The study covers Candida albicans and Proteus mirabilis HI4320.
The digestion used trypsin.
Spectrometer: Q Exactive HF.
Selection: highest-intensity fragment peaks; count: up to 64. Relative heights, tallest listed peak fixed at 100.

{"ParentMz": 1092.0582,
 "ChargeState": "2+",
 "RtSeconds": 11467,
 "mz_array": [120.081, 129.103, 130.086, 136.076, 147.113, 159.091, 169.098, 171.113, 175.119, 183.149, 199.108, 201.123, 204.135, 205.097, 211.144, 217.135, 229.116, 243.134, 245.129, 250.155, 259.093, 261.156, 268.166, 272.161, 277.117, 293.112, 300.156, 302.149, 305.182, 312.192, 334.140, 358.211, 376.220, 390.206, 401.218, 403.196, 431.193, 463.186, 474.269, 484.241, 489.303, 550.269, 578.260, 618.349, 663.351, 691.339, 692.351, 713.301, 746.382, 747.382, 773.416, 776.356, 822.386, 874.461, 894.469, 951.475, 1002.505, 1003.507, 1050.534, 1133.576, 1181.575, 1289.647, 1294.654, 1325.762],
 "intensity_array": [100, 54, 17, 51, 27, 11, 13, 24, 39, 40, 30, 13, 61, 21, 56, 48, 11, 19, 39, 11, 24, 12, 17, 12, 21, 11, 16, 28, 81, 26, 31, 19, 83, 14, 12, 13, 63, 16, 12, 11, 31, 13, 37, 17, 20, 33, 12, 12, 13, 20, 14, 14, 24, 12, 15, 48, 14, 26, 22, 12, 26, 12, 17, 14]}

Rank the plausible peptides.
* LPTPFGEFLMVGFEEIATGK (0.99)

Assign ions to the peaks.
120.081 (imm(F)) | 129.103 (y1-H2O) | 130.086 (y1-NH3) | 147.113 (y1) | 171.113 (internal PT-CO) | 183.149 (a2) | 199.108 (internal PT) | 204.135 (y2) | 205.097 (internal FG) | 211.144 (b2) | 217.135 (internal PF-CO) | 243.134 (internal EI) | 245.129 (internal PF) | 259.093 (internal EE) | 277.117 (internal EF) | 302.149 (internal PFG) | 305.182 (y3) | 312.192 (b3) | 334.140 (internal FGE) | 358.211 (y4-H2O) | 376.220 (y4) | 403.196 (internal TPFG) | 431.193 (internal PFGE) | 463.186 (internal GFEE) | 489.303 (y5) | 578.260 (internal PFGEF) | 618.349 (y6) | 747.382 (y7) | 894.469 (y8) | 951.475 (y9) | 1050.534 (y10) | 1133.576 (b10) | 1181.575 (y11) | 1289.647 (b12) | 1294.654 (y12)

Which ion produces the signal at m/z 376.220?
m/z 376.220 is identified as y4, representing the last 4 residues (ATGK), charge 1+.

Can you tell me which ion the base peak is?
That's imm(F) at m/z 120.081, in other words the immonium ion of phenylalanine.

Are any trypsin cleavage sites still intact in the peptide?
Count: 0.